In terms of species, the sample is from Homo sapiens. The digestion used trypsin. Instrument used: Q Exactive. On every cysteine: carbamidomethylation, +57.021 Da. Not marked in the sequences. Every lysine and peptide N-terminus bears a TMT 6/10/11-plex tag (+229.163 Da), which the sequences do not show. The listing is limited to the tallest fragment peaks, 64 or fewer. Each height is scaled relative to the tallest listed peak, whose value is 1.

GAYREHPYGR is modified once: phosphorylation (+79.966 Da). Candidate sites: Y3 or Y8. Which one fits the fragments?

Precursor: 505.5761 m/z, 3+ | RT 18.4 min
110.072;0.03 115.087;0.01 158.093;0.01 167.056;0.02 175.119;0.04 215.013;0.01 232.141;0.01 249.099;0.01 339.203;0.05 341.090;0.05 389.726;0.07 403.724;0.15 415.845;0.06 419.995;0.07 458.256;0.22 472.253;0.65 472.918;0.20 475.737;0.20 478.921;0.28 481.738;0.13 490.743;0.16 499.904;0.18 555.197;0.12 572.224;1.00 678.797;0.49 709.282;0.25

Modified at Y8: GAYREHPY[+79.9663]GR. Localization to Y8 is in line with b6²⁺ at 472.253, y4 at 572.224 and y5 at 709.282; localization to Y3 is not.

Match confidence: 0.99
Labelled peaks: 110.072 imm. H | 158.093 y1-NH3 | 175.119 y1 | 232.141 y2 | 339.203 b4²⁺ | 341.090 internal PY[+79.9663] | 403.724 b5²⁺ | 472.253 b6²⁺ | 472.918 parent-H3PO4³⁺ | 499.904 parent-NH3³⁺ | 555.197 y4-NH3 | 572.224 y4 | 709.282 y5